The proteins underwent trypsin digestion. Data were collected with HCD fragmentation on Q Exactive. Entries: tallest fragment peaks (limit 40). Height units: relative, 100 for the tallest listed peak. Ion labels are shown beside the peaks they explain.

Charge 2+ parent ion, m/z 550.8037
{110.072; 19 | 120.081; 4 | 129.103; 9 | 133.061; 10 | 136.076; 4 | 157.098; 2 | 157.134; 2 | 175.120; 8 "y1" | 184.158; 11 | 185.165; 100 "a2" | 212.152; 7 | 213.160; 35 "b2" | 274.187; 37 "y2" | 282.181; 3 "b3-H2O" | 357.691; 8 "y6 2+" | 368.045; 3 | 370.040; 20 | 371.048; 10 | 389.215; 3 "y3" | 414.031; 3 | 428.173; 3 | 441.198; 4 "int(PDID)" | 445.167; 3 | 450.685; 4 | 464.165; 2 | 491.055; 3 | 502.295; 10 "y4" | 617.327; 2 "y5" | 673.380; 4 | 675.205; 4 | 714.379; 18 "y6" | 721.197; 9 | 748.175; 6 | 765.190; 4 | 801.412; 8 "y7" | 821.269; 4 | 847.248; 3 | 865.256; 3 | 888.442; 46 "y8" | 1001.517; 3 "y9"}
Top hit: VLSSPDIDVR
Confidence in the match: 99%
Theoretical neutral mass: 1099.5873 Da
Precursor neutral mass: 1099.593 Da